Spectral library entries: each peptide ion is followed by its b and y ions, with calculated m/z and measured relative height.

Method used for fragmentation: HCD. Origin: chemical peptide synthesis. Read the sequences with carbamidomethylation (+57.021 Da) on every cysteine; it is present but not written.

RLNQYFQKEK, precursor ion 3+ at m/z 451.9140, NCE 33
970.499 Th / 4 = y7
950.484 Th / 38 = b7
842.441 Th / 67 = y6
822.426 Th / 56 = b6
679.377 Th / 384 = y5
675.357 Th / 220 = b5
604.315 Th / 24 = b9(2+)
532.309 Th / 186 = y4
512.294 Th / 999 = b4
421.724 Th / 16 = y6(2+)
404.250 Th / 249 = y3
384.235 Th / 595 = b3
340.192 Th / 45 = y5(2+)
338.182 Th / 9 = b5(2+)
276.155 Th / 72 = y2
270.192 Th / 181 = b2
266.658 Th / 4 = y4(2+)
256.651 Th / 33 = b4(2+)
192.621 Th / 24 = b3(2+)
147.113 Th / 143 = y1

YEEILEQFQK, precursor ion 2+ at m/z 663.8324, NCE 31
1163.594 Th / 123 = y9
1034.552 Th / 619 = y8
905.509 Th / 406 = y7
792.425 Th / 720 = y6
679.341 Th / 399 = y5
550.298 Th / 272 = y4
535.240 Th / 127 = b4
422.240 Th / 196 = y3
422.156 Th / 738 = b3
293.113 Th / 999 = b2
275.171 Th / 179 = y2
147.113 Th / 405 = y1

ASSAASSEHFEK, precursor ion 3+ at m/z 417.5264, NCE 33
1005.464 Th / 171 = y9
934.427 Th / 281 = y8
863.389 Th / 632 = y7
776.357 Th / 291 = y6
689.325 Th / 191 = y5
560.283 Th / 304 = y4
467.717 Th / 178 = y8(2+)
432.198 Th / 261 = y7(2+)
423.224 Th / 177 = y3
388.682 Th / 126 = y6(2+)
159.076 Th / 850 = b2
147.113 Th / 999 = y1

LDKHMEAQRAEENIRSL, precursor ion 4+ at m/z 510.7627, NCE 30
842.415 Th / 188 = y14(2+)
776.862 Th / 38 = b13(2+)
773.886 Th / 273 = y13(2+)
731.405 Th / 43 = y6
719.841 Th / 47 = b12(2+)
708.365 Th / 341 = y12(2+)
655.320 Th / 29 = b11(2+)
643.844 Th / 352 = y11(2+)
642.987 Th / 999 = y16(3+)
636.983 Th / 118 = b16(3+)
608.326 Th / 87 = y10(2+)
604.644 Th / 246 = y15(3+)
602.362 Th / 53 = y5
561.946 Th / 408 = y14(3+)
544.296 Th / 42 = y9(2+)
518.244 Th / 28 = b13(3+)
516.260 Th / 18 = y13(3+)
494.272 Th / 67 = b4
488.319 Th / 37 = y4
480.230 Th / 27 = b12(3+)
437.215 Th / 20 = b11(3+)
429.565 Th / 19 = y11(3+)
377.681 Th / 72 = b6(2+)
375.235 Th / 65 = y3
313.160 Th / 16 = b5(2+)
247.640 Th / 27 = b4(2+)
229.118 Th / 72 = b2
219.134 Th / 43 = y2
132.102 Th / 142 = y1
110.071 Th / 56 = H immonium

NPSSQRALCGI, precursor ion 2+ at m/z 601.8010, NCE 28
1088.552 Th / 51 = y10
1071.500 Th / 66 = b10
1014.479 Th / 91 = b9
991.499 Th / 557 = y9
904.467 Th / 616 = y8
854.448 Th / 440 = b8
817.435 Th / 201 = y7
741.364 Th / 117 = b7
689.376 Th / 162 = y6
670.327 Th / 78 = b6
544.779 Th / 999 = y10(2+)
536.254 Th / 126 = b10(2+)
533.275 Th / 34 = y5
507.743 Th / 199 = b9(2+)
462.238 Th / 73 = y4
427.728 Th / 60 = b8(2+)
386.167 Th / 18 = b4
371.186 Th / 49 = b7(2+)
349.154 Th / 581 = y3
299.135 Th / 68 = b3
212.103 Th / 316 = b2
189.123 Th / 261 = y2
132.102 Th / 100 = y1

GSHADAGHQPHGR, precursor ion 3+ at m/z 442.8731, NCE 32
733.301 Th / 124 = b8
594.311 Th / 203 = y5
523.250 Th / 220 = y10(2+)
487.731 Th / 65 = y9(2+)
466.252 Th / 999 = y4
431.184 Th / 130 = b9(2+)
430.218 Th / 147 = y8(2+)
394.699 Th / 45 = y7(2+)
369.199 Th / 146 = y3
367.154 Th / 50 = b8(2+)
353.157 Th / 177 = b4
282.120 Th / 82 = b3
233.630 Th / 145 = y4(2+)
232.140 Th / 159 = y2
175.119 Th / 206 = y1
145.061 Th / 36 = b2

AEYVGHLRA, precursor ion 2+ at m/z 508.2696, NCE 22
815.452 Th / 560 = y7
652.389 Th / 438 = y6
553.320 Th / 999 = y5
496.299 Th / 120 = y4
472.751 Th / 298 = y8(2+)
463.746 Th / 291 = b8(2+)
463.219 Th / 79 = b4
408.230 Th / 750 = y7(2+)
364.150 Th / 471 = b3
359.240 Th / 47 = y3
326.698 Th / 70 = y6(2+)
246.156 Th / 66 = y2
201.087 Th / 367 = b2

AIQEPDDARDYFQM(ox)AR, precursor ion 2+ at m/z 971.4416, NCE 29
1549.692 Th / 65 = b13
1111.501 Th / 472 = b10
996.474 Th / 57 = b9
946.409 Th / 67 = y7
831.382 Th / 277 = y6
769.336 Th / 63 = b7
750.830 Th / 611 = y12(2+)
644.791 Th / 522 = y10(2+)
587.277 Th / 999 = y9(2+)
442.230 Th / 180 = b4
313.187 Th / 333 = b3
246.156 Th / 116 = y2
185.128 Th / 156 = b2
175.119 Th / 300 = y1

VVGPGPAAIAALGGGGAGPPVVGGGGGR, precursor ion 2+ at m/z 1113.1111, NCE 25
1576.855 Th / 88 = y20
1463.771 Th / 344 = y19
1392.734 Th / 234 = y18
1321.697 Th / 262 = y17
1316.732 Th / 82 = b17
1208.613 Th / 606 = y16
1151.592 Th / 203 = y15
1094.570 Th / 103 = y14
1037.549 Th / 122 = y13
1017.609 Th / 247 = b12
1014.043 Th / 217 = y26(2+)
985.532 Th / 136 = y25(2+)
980.527 Th / 103 = y12
909.490 Th / 428 = y11
904.525 Th / 122 = b11
852.469 Th / 999 = y10
833.488 Th / 144 = b10
762.451 Th / 520 = b9
755.416 Th / 70 = y9
649.367 Th / 317 = b8
578.330 Th / 189 = b7
559.295 Th / 345 = y7
507.293 Th / 128 = b6
460.226 Th / 617 = y6
346.183 Th / 60 = y4
289.162 Th / 55 = y3
175.119 Th / 89 = y1

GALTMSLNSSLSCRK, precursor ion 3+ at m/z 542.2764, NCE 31
1151.584 Th / 125 = y10
1064.552 Th / 66 = y9
951.468 Th / 226 = y8
837.425 Th / 195 = y7
750.393 Th / 136 = y6
748.882 Th / 226 = y13(2+)
692.340 Th / 999 = y12(2+)
663.361 Th / 117 = y5
641.816 Th / 762 = y11(2+)
576.296 Th / 646 = y10(2+)
550.277 Th / 153 = y4
532.779 Th / 175 = y9(2+)
476.237 Th / 129 = y8(2+)
463.245 Th / 42 = y3
419.216 Th / 44 = y7(2+)
343.198 Th / 81 = b4
242.150 Th / 134 = b3
147.113 Th / 75 = y1
129.066 Th / 88 = b2